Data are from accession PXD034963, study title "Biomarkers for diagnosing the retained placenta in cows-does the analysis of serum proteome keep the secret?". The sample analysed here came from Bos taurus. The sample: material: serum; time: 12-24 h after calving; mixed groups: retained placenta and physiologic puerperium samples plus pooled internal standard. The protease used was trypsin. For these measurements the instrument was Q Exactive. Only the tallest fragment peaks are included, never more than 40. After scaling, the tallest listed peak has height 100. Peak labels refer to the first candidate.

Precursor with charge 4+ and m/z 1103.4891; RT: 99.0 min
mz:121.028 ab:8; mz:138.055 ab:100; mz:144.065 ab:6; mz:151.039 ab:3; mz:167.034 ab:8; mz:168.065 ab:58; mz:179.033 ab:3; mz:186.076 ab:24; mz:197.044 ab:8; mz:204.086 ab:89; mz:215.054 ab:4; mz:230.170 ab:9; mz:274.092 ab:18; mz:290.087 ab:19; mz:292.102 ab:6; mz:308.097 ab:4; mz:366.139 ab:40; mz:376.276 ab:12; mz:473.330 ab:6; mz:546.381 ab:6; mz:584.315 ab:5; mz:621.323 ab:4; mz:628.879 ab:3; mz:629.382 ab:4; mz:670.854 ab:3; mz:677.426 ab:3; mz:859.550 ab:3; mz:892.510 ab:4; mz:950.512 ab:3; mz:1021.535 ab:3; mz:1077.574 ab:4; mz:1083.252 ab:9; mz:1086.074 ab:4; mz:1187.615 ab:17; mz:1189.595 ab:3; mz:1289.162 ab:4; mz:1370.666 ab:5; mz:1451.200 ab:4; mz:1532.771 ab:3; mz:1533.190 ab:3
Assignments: HexNAc fragment (138.055), HexNAc fragment (144.065), HexNAc-2H2O (168.065), HexNAc-H2O (186.076), HexNAc (204.086), intact tag (230.170), HexHexNAc (366.139), y1+ (376.276), y3+ (546.381), y4+ (677.426), y6+ (892.510), Y0++ (1086.074), Y1++ (1187.615), Y2++ (1289.162), Y4++ (1451.200)
Assignment: [+229.1629]-SNYELNDTLSQMGIK[+229.1629] carrying about 2239 Da of N-glycan of unsettled composition, taking the precursor as the M+1 isotope peak [0.90]
Neutral mass: 4409.927 Da